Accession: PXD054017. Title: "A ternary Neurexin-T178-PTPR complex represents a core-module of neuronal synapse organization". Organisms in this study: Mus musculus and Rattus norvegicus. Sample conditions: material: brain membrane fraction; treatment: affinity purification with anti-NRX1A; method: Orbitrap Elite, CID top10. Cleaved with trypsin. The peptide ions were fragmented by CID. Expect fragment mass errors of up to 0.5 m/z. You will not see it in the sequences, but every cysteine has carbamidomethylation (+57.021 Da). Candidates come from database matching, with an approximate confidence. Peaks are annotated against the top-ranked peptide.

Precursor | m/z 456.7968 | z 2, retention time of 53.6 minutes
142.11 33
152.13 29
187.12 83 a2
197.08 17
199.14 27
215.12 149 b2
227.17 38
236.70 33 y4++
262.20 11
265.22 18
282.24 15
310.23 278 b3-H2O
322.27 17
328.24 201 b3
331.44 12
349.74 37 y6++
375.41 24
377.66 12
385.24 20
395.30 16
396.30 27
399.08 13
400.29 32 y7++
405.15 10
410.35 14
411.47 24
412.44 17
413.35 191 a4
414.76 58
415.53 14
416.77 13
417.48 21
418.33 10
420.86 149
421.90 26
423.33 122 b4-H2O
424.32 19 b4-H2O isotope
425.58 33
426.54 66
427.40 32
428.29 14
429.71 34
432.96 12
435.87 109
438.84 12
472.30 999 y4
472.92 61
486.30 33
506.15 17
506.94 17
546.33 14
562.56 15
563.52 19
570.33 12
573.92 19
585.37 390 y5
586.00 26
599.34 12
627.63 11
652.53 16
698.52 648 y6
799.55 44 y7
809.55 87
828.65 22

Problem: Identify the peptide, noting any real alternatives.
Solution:
#1 LTILPISR (99%)

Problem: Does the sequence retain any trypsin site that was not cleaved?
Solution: Zero missed sites.